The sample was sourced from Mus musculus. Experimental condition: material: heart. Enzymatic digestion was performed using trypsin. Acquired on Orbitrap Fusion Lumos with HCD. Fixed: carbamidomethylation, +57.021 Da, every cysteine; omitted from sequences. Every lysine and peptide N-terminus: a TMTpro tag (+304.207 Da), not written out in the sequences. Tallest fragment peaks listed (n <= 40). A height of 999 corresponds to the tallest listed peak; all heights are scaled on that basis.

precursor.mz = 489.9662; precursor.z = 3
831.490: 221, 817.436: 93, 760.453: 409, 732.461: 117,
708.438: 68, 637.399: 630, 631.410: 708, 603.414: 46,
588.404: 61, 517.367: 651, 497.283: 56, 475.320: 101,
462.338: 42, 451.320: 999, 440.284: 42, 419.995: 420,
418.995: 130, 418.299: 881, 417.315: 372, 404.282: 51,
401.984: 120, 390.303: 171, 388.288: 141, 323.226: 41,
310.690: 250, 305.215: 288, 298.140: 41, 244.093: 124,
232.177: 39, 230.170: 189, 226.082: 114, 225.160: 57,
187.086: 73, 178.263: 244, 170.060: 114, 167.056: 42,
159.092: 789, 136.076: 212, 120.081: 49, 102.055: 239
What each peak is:
m/z 451.320: y1 +K
m/z 637.399: y2 +W
m/z 708.438: y3 +A
m/z 418.299: b1 +L
m/z 517.367: b2 +V
m/z 631.410: b3 +N
m/z 760.453: b4 +E
m/z 831.490: b5 +A
m/z 310.690: y2-NH3^2
m/z 390.303: a1
m/z 603.414: a3
m/z 732.461: a4
m/z 226.082: int NE-H2O
m/z 244.093: int NE
m/z 102.055: imm. E
m/z 159.092: imm. W
m/z 305.215: whole tag
Ranking:
  LVNEAWK - 99%
Formula: C56[13C]14H112N12[15N]4O17; Monoisotopic mass: 1466.8742 Da; Share of listed intensity explained: 71%; Bonds covered: 6 of 6; Source protein: Transcription factor A, mitochondrial (Tfam, P40630); Observed mass: 1466.877 Da; Stretches of unproven order: none